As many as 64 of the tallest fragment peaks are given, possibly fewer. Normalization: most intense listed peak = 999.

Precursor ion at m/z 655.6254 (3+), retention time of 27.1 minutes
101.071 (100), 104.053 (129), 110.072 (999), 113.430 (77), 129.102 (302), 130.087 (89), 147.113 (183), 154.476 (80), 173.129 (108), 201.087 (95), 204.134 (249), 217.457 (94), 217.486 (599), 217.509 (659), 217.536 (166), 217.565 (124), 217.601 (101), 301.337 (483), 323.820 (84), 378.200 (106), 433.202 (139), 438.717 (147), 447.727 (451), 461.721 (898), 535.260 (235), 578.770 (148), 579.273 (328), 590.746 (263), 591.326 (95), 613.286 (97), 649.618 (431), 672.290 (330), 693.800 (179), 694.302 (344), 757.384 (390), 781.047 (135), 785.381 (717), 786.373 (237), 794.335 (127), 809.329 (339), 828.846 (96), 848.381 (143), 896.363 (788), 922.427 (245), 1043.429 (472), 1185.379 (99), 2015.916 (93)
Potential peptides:
1. EREEQIHFSN[Deamidated]DSNSSGK: 0.99
PTMs: deamidation on N10
Elemental formula: C79H121N25O34
Monoisotopic mass: 1963.8508 Da
Matched intensity: 65%
Cleavages seen: 10 of 16
Observed mass: 1963.854 Da
Residues the ladder does not order: E1-Q5, S12-N13
Fragment ions: y1 147.11, y2 204.13, y4 378.20, y6 579.27, y7 694.30, y8 809.33, y9 896.36, y10 1043.43, y11²⁺ 590.75, b5 672.29, b6 785.38, b7 922.43, b7²⁺ 461.72, b8²⁺ 535.26, b9²⁺ 578.77, b11²⁺ 693.80, b13²⁺ 794.34, y1-H2O 129.10, y1-NH3 130.09, b14-H2O²⁺ 828.85, a6 757.38, p-H2O³⁺ 649.62, Imm-Q 101.07, Imm-H 110.07

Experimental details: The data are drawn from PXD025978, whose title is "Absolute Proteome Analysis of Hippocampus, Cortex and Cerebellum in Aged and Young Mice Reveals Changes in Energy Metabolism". Sample species: Mus musculus. Recorded for this sample: strain: C57BL/10J; extract: SDS lysate, MED FASP LysC and trypsin digest. Digestion protease: trypsin. Instrument: Q Exactive HF; fragmentation: HCD.